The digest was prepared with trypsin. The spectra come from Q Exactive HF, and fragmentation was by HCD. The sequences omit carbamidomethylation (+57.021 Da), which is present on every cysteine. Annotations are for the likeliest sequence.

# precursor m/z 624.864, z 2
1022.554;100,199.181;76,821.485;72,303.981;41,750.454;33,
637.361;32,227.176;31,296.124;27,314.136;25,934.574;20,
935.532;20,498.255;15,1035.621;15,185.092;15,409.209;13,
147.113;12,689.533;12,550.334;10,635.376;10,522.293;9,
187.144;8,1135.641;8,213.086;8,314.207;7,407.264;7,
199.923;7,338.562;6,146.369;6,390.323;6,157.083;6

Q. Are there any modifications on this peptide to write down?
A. None to report.

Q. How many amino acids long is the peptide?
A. The peptide has 12 residues.

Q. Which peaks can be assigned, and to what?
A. y1 +K 147.11; y3 +FI 407.26; y4 +D 522.29; y5 +L 635.38; y7 +SV 821.49; y9 +GG 935.53; y10 +S 1022.55; y11 +L 1135.64; b2 +LL 227.18; b3 +S 314.21; a2 199.18

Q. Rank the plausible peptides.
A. LLSGGSVLDFIK
Confidence: very strong
Lower-ranked matches: none in contention